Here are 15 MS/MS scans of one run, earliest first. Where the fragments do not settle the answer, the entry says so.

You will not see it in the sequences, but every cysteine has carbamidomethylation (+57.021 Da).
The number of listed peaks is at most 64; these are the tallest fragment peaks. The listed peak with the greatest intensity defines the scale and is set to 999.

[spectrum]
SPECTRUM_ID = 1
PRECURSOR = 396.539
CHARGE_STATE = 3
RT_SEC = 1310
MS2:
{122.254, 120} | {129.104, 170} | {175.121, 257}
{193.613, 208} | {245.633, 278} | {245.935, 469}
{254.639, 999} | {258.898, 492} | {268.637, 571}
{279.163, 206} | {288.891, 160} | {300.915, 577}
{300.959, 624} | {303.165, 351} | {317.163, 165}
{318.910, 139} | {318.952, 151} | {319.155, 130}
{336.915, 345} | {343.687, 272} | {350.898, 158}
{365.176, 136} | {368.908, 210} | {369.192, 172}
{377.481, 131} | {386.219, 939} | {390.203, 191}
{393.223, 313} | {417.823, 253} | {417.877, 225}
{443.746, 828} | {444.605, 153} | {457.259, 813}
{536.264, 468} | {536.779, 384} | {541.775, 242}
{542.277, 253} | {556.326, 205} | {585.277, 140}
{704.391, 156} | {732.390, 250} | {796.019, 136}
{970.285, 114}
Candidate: NGETVERPER selected as M+1 (very high, 98%)
Modifications: none
Intensity explained: 18%
Identified fragments:
* 175.121 = y1
* 279.163 = y4 2+
* 343.687 = y5 2+
* 390.203 = precursor-H2O 3+
* 393.223 = y6 2+
* 443.746 = y7 2+
* 536.779 = y9 2+

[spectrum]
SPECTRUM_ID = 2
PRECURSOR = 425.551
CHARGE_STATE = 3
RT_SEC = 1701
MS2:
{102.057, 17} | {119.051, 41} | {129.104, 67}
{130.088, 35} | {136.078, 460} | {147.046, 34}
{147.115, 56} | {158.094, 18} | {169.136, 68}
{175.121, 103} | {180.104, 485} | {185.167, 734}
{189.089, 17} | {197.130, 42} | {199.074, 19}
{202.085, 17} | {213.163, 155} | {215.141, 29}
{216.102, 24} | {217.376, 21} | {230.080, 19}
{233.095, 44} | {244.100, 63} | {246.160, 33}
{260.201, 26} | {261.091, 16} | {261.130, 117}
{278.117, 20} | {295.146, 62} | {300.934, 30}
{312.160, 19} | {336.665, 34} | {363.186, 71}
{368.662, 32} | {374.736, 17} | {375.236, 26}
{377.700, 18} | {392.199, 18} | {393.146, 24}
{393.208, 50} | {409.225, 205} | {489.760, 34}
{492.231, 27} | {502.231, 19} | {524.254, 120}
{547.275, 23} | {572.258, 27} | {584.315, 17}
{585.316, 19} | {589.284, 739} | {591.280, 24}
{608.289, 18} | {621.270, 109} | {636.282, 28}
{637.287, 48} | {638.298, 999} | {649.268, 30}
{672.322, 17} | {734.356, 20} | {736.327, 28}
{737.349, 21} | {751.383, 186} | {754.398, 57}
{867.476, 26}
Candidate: YNEINNHEIK selected as M+1 (moderate, 75%); or something else (very low, 25%)
Identified fragments:
* 102.057 = immonium E
* 129.104 = y1-H2O
* 130.088 = y1-NH3
* 136.078 = immonium Y
* 147.115 = y1
* 260.201 = y2
* 261.091 = b2-NH3
* 278.117 = b2
* 312.160 = y5-NH3 2+
* 377.700 = y6 2+
* 489.760 = y8-H2O 2+
* 502.231 = b4-H2O
* 547.275 = y9-NH3 2+
* 754.398 = y6
* 867.476 = y7

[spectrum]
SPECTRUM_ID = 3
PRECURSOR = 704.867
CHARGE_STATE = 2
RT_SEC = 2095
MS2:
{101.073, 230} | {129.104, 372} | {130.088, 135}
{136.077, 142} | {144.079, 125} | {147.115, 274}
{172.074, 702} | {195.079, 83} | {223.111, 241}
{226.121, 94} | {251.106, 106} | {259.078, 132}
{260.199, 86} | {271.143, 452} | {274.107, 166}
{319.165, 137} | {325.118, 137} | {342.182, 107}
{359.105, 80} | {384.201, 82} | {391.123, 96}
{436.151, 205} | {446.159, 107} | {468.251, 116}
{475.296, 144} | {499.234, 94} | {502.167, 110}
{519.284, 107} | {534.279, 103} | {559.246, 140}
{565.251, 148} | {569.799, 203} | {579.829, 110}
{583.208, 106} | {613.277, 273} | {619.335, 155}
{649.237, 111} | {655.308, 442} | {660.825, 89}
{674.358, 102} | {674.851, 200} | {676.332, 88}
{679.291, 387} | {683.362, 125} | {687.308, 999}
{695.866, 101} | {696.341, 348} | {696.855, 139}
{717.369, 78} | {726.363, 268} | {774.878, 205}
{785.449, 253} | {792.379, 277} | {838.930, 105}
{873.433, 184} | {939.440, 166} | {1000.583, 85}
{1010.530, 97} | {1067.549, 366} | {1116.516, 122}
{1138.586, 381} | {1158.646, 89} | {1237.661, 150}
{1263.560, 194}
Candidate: (carb)-QVAGGELKDGTYK (high, 90%)
Modifications: carbamylation on the N-terminus
Intensity explained: 36%
Identified fragments:
* 101.073 = immonium Q
* 129.104 = y1-H2O
* 130.088 = y1-NH3
* 136.077 = immonium Y
* 144.079 = a1
* 147.115 = y1
* 172.074 = b1
* 271.143 = b2
* 274.107 = internal-DGT
* 342.182 = b3
* 468.251 = y4
* 534.279 = y10 2+
* 569.799 = y11 2+
* 619.335 = y12 2+
* 695.866 = precursor-H2O 2+
* 1010.530 = y9
* 1067.549 = y10
* 1138.586 = y11
* 1237.661 = y12

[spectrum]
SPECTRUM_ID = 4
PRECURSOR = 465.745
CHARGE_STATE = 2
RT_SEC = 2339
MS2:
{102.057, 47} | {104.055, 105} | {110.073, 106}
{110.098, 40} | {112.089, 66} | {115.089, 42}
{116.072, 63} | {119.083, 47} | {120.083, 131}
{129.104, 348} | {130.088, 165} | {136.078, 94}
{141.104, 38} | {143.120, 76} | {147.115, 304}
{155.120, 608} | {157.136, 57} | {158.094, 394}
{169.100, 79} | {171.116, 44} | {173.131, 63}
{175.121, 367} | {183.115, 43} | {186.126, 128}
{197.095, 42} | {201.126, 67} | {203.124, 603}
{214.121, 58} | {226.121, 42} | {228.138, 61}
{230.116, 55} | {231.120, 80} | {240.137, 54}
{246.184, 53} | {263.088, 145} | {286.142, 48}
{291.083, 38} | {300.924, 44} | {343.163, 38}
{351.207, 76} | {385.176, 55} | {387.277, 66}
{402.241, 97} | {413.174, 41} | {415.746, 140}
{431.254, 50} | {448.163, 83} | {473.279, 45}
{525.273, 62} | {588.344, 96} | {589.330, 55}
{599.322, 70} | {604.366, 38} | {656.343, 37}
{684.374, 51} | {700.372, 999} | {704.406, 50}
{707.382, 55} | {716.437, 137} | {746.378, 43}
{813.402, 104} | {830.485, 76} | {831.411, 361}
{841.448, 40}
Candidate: VMTDD(-h2o)VIR (low, 45%); or VMTD(-h2o)DVIR (low, 45%); or something else (very low, 10%)
Identified fragments under the best match:
* 104.055 = immonium M
* 112.089 = immonium R-NH3
* 158.094 = y1-NH3
* 169.100 = internal-D(-h2o)V-CO
* 175.121 = y1
* 197.095 = internal-D(-h2o)V
* 203.124 = a2
* 231.120 = b2
* 387.277 = y3
* 413.174 = internal-TDD(-h2o)V
* 599.322 = y5
* 700.372 = y6
* 813.402 = y7-H2O
* 831.411 = y7

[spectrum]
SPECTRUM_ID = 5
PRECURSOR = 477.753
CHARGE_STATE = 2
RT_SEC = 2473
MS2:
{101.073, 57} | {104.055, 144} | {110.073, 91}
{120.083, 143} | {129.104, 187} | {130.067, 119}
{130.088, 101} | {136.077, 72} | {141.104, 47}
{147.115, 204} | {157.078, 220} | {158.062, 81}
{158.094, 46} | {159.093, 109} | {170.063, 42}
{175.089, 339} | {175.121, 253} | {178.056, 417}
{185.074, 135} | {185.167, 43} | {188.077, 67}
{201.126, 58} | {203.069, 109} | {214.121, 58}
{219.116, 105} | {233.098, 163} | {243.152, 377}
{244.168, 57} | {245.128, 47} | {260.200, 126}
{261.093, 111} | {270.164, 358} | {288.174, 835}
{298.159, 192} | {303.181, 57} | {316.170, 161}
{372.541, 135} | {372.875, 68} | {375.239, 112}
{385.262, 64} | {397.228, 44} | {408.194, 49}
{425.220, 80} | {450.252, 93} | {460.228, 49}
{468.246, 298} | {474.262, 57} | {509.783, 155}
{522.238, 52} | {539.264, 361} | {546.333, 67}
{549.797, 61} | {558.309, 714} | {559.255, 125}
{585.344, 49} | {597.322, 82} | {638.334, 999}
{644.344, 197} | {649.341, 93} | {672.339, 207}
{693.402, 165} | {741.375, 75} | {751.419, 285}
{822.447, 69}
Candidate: MEFSAQIK selected as M+1 (high, 85%); or something else (very low, 15%)
Modifications: none
Intensity explained: 17%
Identified fragments:
* 101.073 = immonium Q
* 104.055 = immonium M
* 120.083 = immonium F
* 129.104 = y1-H2O
* 130.088 = y1-NH3
* 147.115 = y1
* 233.098 = a2
* 260.200 = y2
* 261.093 = b2
* 468.246 = precursor-H2O 2+
* 546.333 = y5
* 693.402 = y6
* 822.447 = y7

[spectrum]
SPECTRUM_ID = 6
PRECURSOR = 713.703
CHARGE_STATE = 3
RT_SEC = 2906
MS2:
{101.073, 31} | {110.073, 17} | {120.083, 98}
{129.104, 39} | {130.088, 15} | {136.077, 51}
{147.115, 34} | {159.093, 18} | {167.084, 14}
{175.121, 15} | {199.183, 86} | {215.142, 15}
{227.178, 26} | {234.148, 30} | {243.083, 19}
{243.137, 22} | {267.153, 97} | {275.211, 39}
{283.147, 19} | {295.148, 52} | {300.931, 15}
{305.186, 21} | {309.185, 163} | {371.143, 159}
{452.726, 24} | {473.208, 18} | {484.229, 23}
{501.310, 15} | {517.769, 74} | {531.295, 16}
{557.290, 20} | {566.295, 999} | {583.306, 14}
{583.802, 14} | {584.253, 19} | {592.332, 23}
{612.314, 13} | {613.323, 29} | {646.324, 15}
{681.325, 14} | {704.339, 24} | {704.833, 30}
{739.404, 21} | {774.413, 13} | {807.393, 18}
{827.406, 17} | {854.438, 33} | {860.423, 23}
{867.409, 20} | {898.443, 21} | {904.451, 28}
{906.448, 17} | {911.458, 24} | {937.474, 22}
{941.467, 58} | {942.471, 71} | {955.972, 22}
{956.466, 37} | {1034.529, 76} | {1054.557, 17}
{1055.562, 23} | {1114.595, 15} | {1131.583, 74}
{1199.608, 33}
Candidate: IISEMHVQPEIDVDNEIR selected as M+2 (moderate, 80%); or something else (very low, 20%)
Identified fragments:
* 101.073 = immonium Q
* 110.073 = immonium H
* 175.121 = y1
* 199.183 = a2
* 227.178 = b2
* 531.295 = y4
* 646.324 = y5
* 860.423 = y7
* 1199.608 = y10

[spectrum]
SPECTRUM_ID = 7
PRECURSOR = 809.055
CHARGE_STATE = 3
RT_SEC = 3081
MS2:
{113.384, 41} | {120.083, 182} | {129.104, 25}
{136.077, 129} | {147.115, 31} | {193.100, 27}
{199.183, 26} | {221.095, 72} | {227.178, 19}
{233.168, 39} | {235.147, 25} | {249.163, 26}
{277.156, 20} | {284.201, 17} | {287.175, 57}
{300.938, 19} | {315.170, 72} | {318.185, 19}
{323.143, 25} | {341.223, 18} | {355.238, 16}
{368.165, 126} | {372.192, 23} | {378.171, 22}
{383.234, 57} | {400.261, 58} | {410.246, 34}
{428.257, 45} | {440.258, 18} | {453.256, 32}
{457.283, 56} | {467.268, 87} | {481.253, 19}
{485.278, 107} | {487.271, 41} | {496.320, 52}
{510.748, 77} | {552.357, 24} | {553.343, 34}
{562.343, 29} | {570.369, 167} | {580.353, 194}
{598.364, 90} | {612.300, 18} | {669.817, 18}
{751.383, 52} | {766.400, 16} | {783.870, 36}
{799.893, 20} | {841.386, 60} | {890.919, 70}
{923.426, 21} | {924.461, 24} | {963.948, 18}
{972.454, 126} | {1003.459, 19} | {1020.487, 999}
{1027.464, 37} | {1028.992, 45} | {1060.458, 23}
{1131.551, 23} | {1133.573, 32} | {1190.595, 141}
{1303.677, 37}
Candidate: YGFIYVDLDDNGQGTGNRYEK selected as M+1 (very high, 99%)
Modifications: none
Intensity explained: 52%
Identified fragments:
* 120.083 = immonium F
* 129.104 = y1-H2O
* 136.077 = immonium Y
* 147.115 = y1
* 193.100 = a2
* 221.095 = b2
* 249.163 = internal-IY-CO
* 277.156 = internal-IY
* 318.185 = internal-GFI
* 368.165 = b3
* 378.171 = internal-YVD
* 453.256 = a4
* 481.253 = b4
* 612.300 = y11 2+
* 669.817 = y12 2+
* 766.400 = y6
* 783.870 = y14 2+
* 841.386 = y15 2+
* 890.919 = y16 2+
* 924.461 = y8
* 963.948 = y17-NH3 2+
* 972.454 = y17 2+
* 1020.487 = y18-NH3 2+
* 1028.992 = y18 2+

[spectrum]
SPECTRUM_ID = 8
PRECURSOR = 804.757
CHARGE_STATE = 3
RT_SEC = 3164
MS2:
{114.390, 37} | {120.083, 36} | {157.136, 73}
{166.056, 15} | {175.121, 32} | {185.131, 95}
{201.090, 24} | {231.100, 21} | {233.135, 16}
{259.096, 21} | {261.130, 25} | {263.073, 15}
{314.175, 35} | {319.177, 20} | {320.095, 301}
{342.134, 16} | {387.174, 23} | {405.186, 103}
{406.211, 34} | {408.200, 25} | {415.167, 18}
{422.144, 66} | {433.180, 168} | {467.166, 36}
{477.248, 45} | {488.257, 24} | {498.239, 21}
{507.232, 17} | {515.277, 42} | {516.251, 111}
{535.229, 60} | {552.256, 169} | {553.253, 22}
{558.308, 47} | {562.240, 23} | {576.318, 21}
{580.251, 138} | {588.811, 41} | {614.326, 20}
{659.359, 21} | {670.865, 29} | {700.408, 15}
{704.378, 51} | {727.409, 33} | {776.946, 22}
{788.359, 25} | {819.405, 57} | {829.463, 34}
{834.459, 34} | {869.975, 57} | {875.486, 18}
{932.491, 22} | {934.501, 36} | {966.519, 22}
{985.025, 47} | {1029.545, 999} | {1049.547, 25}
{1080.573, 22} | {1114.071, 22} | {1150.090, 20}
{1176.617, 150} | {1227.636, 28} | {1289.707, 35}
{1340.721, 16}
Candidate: LAEETEADVIIFNHGLTPGQTR selected as M+1 (very high, 99%)
Modifications: none
Intensity explained: 20%
Identified fragments:
* 120.083 = immonium F
* 157.136 = a2
* 175.121 = y1
* 185.131 = b2
* 314.175 = b3
* 558.308 = y5
* 614.326 = y11 2+
* 659.359 = y6
* 670.865 = y12 2+
* 727.409 = y13 2+
* 776.946 = y14 2+
* 829.463 = y8
* 834.459 = y15 2+
* 869.975 = y16 2+
* 934.501 = y17 2+
* 966.519 = y9
* 985.025 = y18 2+
* 1049.547 = y19 2+
* 1080.573 = y10
* 1114.071 = y20 2+
* 1227.636 = y11
* 1340.721 = y12

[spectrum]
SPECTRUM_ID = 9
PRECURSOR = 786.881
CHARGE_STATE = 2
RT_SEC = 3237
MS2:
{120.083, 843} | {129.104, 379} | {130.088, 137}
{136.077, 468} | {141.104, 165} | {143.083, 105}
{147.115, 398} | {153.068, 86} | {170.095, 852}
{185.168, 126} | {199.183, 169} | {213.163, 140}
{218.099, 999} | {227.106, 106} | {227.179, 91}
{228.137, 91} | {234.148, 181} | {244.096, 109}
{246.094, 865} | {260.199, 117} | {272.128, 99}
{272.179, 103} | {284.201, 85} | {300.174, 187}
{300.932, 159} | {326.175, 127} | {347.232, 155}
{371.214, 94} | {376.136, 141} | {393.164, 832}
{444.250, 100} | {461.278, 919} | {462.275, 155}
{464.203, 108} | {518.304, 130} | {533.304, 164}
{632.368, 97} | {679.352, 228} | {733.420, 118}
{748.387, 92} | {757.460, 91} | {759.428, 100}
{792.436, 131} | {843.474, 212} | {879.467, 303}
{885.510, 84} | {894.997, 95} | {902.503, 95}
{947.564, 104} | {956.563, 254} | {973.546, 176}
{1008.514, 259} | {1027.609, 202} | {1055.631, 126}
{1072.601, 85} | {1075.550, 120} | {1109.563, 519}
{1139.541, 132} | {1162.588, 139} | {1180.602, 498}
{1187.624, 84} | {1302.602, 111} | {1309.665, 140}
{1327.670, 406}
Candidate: NMFATESIW(diox)NSIK (high, 90%)
Modifications: dioxidation on W9
Intensity explained: 57%
Identified fragments:
* 120.083 = immonium F
* 129.104 = y1-H2O
* 130.088 = y1-NH3
* 147.115 = y1
* 218.099 = a2
* 246.094 = b2
* 260.199 = y2
* 347.232 = y3
* 376.136 = b3-NH3
* 393.164 = b3
* 444.250 = y4-NH3
* 461.278 = y4
* 464.203 = b4
* 679.352 = y5
* 792.436 = y6
* 879.467 = y7
* 1008.514 = y8
* 1109.563 = y9
* 1162.588 = y10-H2O
* 1180.602 = y10
* 1309.665 = y11-H2O
* 1327.670 = y11

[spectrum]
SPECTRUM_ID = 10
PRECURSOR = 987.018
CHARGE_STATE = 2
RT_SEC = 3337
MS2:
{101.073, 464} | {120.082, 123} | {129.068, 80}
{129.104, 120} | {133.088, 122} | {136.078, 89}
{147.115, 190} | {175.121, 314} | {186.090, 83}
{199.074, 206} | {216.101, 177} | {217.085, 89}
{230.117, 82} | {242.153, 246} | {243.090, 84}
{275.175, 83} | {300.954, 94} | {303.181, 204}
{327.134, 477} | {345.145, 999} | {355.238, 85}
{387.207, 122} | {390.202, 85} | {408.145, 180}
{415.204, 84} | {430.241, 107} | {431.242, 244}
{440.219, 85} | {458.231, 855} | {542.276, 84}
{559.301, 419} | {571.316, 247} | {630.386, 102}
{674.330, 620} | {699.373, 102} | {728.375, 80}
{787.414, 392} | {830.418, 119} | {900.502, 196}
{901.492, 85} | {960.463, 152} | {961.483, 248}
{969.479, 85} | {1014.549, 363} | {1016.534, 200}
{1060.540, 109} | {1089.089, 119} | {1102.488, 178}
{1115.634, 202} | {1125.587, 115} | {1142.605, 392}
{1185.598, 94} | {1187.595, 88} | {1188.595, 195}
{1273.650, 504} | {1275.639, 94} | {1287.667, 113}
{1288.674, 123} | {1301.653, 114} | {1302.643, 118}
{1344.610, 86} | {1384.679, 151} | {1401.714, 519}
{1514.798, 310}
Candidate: DTQILQMQNLLDQQQR selected as M+1 (very high, 99%)
Modifications: none
Intensity explained: 68%
Identified fragments:
* 101.073 = immonium Q
* 175.121 = y1
* 199.074 = b2-H2O
* 217.085 = b2
* 230.117 = internal-TQ
* 242.153 = internal-QI
* 303.181 = y2
* 327.134 = b3-H2O
* 345.145 = b3
* 355.238 = internal-QIL
* 431.242 = y3
* 440.219 = b4-H2O
* 458.231 = b4
* 542.276 = y4-NH3
* 559.301 = y4
* 571.316 = b5
* 674.330 = y5
* 699.373 = b6
* 787.414 = y6
* 830.418 = b7
* 900.502 = y7
* 1014.549 = y8
* 1125.587 = y9-NH3
* 1142.605 = y9
* 1185.598 = b10
* 1273.650 = y10
* 1384.679 = y11-NH3
* 1401.714 = y11
* 1514.798 = y12

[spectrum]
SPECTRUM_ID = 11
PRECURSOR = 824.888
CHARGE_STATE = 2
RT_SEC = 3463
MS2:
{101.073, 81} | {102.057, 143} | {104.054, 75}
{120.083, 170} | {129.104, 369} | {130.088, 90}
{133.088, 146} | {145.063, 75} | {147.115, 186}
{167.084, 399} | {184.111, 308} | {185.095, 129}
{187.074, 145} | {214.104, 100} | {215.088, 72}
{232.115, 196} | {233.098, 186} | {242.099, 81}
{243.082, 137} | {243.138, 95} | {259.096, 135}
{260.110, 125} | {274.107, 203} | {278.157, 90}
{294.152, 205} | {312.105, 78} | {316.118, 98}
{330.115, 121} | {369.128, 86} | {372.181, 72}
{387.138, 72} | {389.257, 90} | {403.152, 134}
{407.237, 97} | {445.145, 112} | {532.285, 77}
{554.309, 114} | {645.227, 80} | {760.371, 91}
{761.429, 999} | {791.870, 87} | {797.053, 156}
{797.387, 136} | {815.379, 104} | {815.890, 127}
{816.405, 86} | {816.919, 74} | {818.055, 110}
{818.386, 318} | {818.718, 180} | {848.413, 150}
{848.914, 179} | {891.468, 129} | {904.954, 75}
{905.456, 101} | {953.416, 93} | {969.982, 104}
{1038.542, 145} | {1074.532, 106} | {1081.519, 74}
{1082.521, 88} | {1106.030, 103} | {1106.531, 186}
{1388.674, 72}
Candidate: EMSDFFEEMLNKK selected as M+1 (moderate, 75%); or something else (very low, 25%)
Identified fragments:
* 102.057 = a1
* 104.054 = immonium M
* 120.083 = immonium F
* 130.088 = y1-NH3
* 147.115 = y1
* 233.098 = a2
* 243.082 = b2-H2O
* 330.115 = b3-H2O
* 389.257 = y3
* 445.145 = b4-H2O
* 815.379 = precursor-H2O 2+
* 891.468 = y7
* 1038.542 = y8

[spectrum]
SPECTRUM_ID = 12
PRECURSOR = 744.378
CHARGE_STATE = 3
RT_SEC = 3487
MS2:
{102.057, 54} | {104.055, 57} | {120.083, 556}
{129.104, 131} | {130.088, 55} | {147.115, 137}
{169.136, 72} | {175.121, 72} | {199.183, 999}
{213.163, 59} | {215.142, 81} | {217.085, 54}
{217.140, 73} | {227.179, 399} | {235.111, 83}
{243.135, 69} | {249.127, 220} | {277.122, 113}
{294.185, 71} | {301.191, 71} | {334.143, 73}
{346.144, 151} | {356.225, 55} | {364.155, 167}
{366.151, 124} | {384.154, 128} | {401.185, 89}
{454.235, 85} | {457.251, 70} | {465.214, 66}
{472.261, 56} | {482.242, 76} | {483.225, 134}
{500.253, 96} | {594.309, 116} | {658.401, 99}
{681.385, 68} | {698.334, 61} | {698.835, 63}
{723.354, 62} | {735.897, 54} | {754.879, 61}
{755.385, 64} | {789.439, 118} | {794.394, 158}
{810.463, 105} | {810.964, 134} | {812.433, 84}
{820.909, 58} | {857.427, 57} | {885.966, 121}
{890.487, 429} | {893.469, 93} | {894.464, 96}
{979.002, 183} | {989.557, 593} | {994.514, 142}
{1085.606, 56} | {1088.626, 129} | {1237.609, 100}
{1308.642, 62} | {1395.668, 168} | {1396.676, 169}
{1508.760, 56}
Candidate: LIESFMLSANETVAEHYFK selected as M+2 (very high, 99%)
Modifications: none
Intensity explained: 53%
Identified fragments:
* 102.057 = immonium E
* 104.055 = immonium M
* 120.083 = immonium F
* 129.104 = y1-H2O
* 130.088 = y1-NH3
* 147.115 = y1
* 199.183 = a2
* 217.085 = internal-ES
* 227.179 = b2
* 235.111 = internal-SF
* 294.185 = y2
* 346.144 = internal-ESF-H2O
* 356.225 = b3
* 364.155 = internal-ESF
* 366.151 = internal-SFM
* 457.251 = y3
* 594.309 = y4
* 698.334 = y12 2+
* 698.835 = y12 2+ M+1
* 723.354 = y5
* 754.879 = y13 2+
* 755.385 = y13 2+ M+1
* 794.394 = y6
* 893.469 = y7
* 994.514 = y8
* 1237.609 = y10
* 1308.642 = y11
* 1395.668 = y12
* 1396.676 = y12 M+1
* 1508.760 = y13

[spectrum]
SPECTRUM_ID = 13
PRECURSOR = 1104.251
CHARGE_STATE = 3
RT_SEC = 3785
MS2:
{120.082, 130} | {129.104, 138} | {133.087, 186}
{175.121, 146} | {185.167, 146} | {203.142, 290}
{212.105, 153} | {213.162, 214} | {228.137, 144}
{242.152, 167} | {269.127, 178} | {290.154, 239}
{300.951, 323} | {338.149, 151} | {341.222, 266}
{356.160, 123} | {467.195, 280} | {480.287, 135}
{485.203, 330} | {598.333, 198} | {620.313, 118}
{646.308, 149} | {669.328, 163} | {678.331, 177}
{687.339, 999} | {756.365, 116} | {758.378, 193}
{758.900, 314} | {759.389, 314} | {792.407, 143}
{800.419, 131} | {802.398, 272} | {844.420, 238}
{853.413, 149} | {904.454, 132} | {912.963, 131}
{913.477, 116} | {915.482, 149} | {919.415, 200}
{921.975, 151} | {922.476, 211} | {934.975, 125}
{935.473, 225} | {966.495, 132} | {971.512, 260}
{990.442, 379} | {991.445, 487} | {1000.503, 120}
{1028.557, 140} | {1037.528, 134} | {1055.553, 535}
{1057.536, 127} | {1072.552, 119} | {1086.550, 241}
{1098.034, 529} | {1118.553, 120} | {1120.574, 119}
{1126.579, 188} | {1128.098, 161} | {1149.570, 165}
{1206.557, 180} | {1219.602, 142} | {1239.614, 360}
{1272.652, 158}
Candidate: GEVSQGMILSAEKDGVLQVIEAPISAPNGSEIA selected as M+1 (low, 60%); or something else (low, 40%)
Identified fragments:
* 203.142 = y2
* 269.127 = internal-PNG
* 341.222 = internal-VLQ
* 356.160 = internal-PNGS
* 485.203 = internal-PNGSE
* 669.328 = y7-H2O
* 687.339 = y7
* 758.378 = y8
* 792.407 = b16-H2O 2+
* 912.963 = b18-H2O 2+
* 921.975 = b18 2+
* 922.476 = b18 2+ M+1
* 971.512 = b19 2+
* 1037.528 = y11-H2O
* 1055.553 = y11
* 1126.579 = y12
* 1128.098 = b22 2+

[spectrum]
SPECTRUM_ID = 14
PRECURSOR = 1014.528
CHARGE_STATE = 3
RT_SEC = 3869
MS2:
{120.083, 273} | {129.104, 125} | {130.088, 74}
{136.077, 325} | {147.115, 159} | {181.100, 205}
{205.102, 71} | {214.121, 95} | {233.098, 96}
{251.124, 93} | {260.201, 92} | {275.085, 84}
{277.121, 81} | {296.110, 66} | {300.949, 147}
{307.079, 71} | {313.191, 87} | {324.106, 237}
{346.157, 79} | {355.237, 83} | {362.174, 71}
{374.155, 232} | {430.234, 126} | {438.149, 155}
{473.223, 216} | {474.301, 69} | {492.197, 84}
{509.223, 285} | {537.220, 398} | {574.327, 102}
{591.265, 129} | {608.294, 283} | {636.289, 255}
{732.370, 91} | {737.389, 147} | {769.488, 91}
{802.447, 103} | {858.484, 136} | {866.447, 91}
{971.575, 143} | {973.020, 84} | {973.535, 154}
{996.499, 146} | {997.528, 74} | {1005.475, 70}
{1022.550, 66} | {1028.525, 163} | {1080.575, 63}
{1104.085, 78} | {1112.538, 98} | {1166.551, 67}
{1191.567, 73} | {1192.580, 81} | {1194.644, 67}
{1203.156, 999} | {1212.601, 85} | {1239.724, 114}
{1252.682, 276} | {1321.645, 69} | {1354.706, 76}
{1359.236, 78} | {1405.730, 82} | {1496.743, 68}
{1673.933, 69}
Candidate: YCGGVVPTYVGDVTAFDAPLKAVADEVVK selected as M+1 (high, 90%)
Modifications: only the fixed ones
Intensity explained: 56%
Identified fragments:
* 120.083 = immonium F
* 129.104 = y1-H2O
* 130.088 = y1-NH3
* 136.077 = immonium Y
* 147.115 = y1
* 214.121 = internal-GGV
* 275.085 = internal-CGG
* 296.110 = a2
* 313.191 = internal-GGVV
* 324.106 = b2
* 362.174 = internal-PTY
* 374.155 = internal-CGGV
* 438.149 = b4
* 474.301 = y4
* 509.223 = a5
* 537.220 = b5
* 608.294 = a6
* 636.289 = b6
* 973.020 = y19 2+
* 1022.550 = y20 2+
* 1104.085 = y21 2+
* 1194.644 = y23-NH3 2+
* 1203.156 = y23 2+
* 1252.682 = y24 2+
* 1359.236 = y27 2+
* 1673.933 = y16

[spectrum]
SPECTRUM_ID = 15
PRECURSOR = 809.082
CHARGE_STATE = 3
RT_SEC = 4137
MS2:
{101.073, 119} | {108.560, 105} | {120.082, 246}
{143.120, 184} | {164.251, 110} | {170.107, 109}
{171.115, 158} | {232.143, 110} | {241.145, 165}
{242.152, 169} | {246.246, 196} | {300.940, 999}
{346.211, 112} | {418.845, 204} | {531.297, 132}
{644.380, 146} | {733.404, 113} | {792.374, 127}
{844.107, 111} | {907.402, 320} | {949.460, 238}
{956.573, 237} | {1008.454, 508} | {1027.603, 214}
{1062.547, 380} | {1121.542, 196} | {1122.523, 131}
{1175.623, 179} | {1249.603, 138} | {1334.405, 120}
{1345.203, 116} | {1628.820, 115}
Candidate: RGELVSCFLLQLTDDMNSIGR selected as M+1 (high, 90%)
Modifications: only the fixed ones
Intensity explained: 39%
Identified fragments:
* 101.073 = immonium Q
* 120.082 = immonium F
* 232.143 = y2
* 792.374 = y7
* 907.402 = y8
* 949.460 = b8
* 1008.454 = y9
* 1062.547 = b9
* 1121.542 = y10
* 1175.623 = b10
* 1249.603 = y11

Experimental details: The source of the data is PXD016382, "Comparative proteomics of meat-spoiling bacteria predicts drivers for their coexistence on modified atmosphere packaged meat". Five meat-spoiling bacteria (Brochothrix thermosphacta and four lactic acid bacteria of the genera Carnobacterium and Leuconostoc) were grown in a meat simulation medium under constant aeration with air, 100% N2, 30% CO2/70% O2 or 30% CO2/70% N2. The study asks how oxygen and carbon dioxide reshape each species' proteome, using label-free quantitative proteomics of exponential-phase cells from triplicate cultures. Sample details: material: bacterial cells; medium: meat simulation medium; time: exponential growth phase. Digestion: trypsin. Instrument: Q Exactive HF-X, HCD.